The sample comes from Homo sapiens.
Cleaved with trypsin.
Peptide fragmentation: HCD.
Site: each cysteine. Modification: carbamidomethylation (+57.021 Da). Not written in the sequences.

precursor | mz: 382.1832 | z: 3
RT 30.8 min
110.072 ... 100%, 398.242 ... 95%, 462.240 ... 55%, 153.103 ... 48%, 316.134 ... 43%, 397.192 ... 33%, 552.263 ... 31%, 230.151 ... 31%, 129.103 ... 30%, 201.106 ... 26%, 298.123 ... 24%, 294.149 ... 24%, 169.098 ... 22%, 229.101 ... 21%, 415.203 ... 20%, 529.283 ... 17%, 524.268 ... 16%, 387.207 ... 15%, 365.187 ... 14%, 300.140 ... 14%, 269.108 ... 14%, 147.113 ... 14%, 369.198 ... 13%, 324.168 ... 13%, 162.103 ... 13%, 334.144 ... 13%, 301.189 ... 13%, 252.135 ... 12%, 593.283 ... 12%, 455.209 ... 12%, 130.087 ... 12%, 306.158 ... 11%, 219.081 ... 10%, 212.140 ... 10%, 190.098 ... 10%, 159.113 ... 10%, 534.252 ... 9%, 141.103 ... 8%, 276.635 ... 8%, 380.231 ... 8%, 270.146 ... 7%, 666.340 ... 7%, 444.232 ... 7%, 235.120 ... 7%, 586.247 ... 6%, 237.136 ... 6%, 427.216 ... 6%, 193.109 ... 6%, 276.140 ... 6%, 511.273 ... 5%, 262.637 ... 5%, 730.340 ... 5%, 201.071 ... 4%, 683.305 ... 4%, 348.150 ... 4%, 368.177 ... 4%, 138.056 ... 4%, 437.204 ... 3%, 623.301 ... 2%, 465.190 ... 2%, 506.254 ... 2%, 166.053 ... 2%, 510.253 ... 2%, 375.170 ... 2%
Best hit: PMSVHMPAM[Oxidation]K
Reliability: secure
Also possible: none in contention
Theoretical neutral mass: 1143.5239 Da | Precursor mass error: +3.4 ppm | Bonds covered: 8 of 9 | From protein: Cerebral dopamine neurotrophic factor (CDNF, Q49AH0) | Residues: 102-111 | Taxon: Homo sapiens | Observed mass: 1143.528 Da
Peak annotations:
110.072: imm. H
129.103: y1-18
130.087: y1-17
141.103: internal PA-28
147.113: y1
169.098: internal PA
201.071: internal MS-18
201.106: a2
219.081: internal MS
229.101: b2
230.151: y2-64
237.136: internal VH
269.108: internal HM
276.140: y2-18
276.635: b5(2+)
294.149: y2
298.123: b3-18
300.140: internal MPA
301.189: y3-64
306.158: internal SVH-18
316.134: b3
324.168: internal SVH
365.187: y3
368.177: internal VHM
387.207: a4
397.192: b4-18
398.242: y4-64
415.203: b4
444.232: y4-18
455.209: internal MSVH
462.240: y4
524.268: a5
529.283: y5-64
534.252: b5-18
552.263: b5
593.283: y5
666.340: y6-64
683.305: b6
730.340: y6